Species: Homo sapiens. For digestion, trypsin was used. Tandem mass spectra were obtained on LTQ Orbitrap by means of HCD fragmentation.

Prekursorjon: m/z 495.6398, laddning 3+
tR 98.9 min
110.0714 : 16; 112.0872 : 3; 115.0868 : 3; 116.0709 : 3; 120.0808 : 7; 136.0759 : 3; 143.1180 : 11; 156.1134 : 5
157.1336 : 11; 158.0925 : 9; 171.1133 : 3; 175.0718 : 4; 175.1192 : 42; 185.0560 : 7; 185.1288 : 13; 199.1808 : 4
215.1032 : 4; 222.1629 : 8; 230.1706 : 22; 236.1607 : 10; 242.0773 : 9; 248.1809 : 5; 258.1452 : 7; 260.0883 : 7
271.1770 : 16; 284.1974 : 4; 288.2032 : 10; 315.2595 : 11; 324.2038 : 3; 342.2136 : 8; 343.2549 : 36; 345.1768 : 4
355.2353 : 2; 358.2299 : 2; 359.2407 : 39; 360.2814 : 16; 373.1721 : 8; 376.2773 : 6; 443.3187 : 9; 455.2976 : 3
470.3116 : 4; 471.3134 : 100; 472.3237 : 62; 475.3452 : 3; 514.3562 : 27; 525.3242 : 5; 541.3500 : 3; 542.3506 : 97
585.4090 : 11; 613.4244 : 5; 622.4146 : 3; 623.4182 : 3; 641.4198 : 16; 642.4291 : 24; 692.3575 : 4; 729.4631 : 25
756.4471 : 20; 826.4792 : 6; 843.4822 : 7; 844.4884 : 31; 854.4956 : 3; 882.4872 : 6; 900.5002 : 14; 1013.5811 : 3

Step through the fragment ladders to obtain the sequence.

Precursor neutral mass is 1483.898 Da (m/z 495.6398, charge state 3+).

Reading the y ions from the C-terminus, with water plus a proton (19.018) as the start:
y1 175.1192: +156.1014 = R
y2 288.2032: +113.0840 = L/I
y3 359.2407: +71.0375 = A
y4 472.3237: +113.0830 = L/I
y5 585.4090: +113.0853 = L/I
y6 642.4291: +57.0201 = G
y7 729.4631: +87.0340 = S
y8 844.4884: +115.0253 = D
Difference between MH+ and the last y ion: 640.42 = a gap that this step does not resolve

For the b series, read from the N-terminus and start from a proton (1.007):
b1 343.2549: +342.2476 = L/I with the terminal +229.16
b2 471.3134: +128.0585 = Q
b3 542.3506: +71.0372 = A
b4 641.4198: +99.0692 = V
b5 756.4471: +115.0273 = D
b6 843.4822: +87.0351 = S
b7 900.5002: +57.0180 = G
b8 1013.5811: +113.0809 = L/I

So the match is (tmt)-LQAVDSGLIALR, and its mass works out to 1483.893 Da. Telling L from I takes more than these masses.

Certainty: very high, 99%
Assignments: 112.0872 -> R-17 immonium | 143.1180 -> int. AV-28 | 157.1336 -> int. IA-28 | 158.0925 -> y1-17 | 171.1133 -> int. AV | 175.1192 -> y1 | 185.1288 -> int. IA | 215.1032 -> int. VD | 230.1706 -> cleaved tag | 242.0773 -> int. DSG-18 | 258.1452 -> int. SGL | 260.0883 -> int. DSG | 271.1770 -> y2-17 | 284.1974 -> int. GLI | 288.2032 -> y2 | 315.2595 -> a1 | 342.2136 -> y3-17 | 343.2549 -> b1 | 355.2353 -> int. GLIA | 359.2407 -> y3 | 373.1721 -> int. AVDS | 443.3187 -> a2 | 455.2976 -> y4-17 | 471.3134 -> b2 | 472.3237 -> y4 | 514.3562 -> a3 | 525.3242 -> b3-17 | 542.3506 -> b3 | 585.4090 -> y5 | 613.4244 -> a4 | 641.4198 -> b4 | 642.4291 -> y6 | 729.4631 -> y7 | 756.4471 -> b5 | 826.4792 -> y8-18 | 843.4822 -> b6 | 844.4884 -> y8 | 882.4872 -> b7-18 | 900.5002 -> b7 | 1013.5811 -> b8